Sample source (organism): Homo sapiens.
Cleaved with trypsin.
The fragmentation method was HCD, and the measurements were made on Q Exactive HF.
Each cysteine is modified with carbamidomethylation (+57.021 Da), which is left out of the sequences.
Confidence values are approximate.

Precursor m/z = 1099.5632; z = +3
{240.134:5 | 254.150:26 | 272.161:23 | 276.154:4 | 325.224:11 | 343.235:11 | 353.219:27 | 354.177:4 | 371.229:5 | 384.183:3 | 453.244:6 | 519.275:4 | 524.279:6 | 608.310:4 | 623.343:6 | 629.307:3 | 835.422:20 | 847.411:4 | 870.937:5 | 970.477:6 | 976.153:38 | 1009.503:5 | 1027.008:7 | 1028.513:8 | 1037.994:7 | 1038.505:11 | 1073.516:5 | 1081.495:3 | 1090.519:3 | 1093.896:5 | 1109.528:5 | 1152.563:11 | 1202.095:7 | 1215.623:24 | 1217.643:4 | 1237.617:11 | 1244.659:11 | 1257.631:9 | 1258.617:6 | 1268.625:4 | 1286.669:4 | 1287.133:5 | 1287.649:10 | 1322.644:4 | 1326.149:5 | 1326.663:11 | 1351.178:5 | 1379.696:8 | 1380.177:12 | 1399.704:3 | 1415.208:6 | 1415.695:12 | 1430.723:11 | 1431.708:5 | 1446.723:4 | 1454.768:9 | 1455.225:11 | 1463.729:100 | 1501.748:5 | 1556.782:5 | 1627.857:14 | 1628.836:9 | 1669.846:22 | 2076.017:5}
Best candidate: no confident match
Precursor neutral mass: 3295.668 Da